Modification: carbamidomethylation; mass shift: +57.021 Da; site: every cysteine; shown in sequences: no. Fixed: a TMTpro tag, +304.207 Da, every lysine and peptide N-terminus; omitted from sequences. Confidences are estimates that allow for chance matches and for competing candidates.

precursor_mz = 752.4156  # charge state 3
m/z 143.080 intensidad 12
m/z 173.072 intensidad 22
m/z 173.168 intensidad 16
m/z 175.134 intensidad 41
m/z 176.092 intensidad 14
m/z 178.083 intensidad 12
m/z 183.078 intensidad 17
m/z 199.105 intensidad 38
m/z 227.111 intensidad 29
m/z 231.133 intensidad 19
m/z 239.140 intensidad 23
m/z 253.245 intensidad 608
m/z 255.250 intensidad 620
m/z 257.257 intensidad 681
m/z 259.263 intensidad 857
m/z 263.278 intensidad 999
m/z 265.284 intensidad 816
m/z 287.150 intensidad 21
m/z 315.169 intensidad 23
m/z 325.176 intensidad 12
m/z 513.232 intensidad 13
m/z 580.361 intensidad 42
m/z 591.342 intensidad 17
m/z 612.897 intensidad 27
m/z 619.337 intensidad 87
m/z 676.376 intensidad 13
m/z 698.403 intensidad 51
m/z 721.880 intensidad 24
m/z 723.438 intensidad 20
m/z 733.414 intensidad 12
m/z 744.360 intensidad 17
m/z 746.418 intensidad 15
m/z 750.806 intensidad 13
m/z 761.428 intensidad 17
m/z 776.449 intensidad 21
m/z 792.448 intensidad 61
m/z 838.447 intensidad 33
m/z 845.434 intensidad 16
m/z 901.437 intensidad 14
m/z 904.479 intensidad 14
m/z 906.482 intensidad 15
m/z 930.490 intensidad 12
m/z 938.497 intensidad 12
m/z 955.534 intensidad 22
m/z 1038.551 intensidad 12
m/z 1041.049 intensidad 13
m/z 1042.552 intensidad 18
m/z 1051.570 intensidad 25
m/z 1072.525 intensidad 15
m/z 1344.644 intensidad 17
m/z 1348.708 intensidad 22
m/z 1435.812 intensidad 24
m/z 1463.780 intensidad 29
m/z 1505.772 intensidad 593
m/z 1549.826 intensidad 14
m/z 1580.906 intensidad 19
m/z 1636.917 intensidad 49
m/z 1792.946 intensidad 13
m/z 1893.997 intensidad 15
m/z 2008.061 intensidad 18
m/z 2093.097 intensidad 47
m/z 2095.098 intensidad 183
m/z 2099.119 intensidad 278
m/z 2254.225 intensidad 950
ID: GDAAPEGEKPDEK
Estimated confidence: highly likely
Next best: none in contention
Theoretical neutral mass: 2254.2263 Da
Error: -0.6 ppm
Intensity explained: 5%
Bonds covered: 5 of 12
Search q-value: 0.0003
Stretches of unproven order: D2-A4, P5-E6, G7-K9, P10-D11, E12-K13
Marked peaks: 580.361 y_2; 591.342 a_4; 619.337 b_4; 746.418 parent-H2O+++; 761.428 y_8-H2O++; 792.448 y_4; 838.447 b_11++; 845.434 b_6; 938.497 y_12-H2O++; 1435.812 a_9; 1463.780 b_9; 1636.917 y_9; 1893.997 y_12

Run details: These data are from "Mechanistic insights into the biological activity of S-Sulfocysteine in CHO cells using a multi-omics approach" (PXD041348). In terms of species, the sample is from Cricetulus griseus. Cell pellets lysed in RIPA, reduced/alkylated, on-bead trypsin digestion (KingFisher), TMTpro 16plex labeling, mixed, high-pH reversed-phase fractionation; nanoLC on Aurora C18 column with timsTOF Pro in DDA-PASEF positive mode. Digest: trypsin. Which instrument? timsTOF Pro.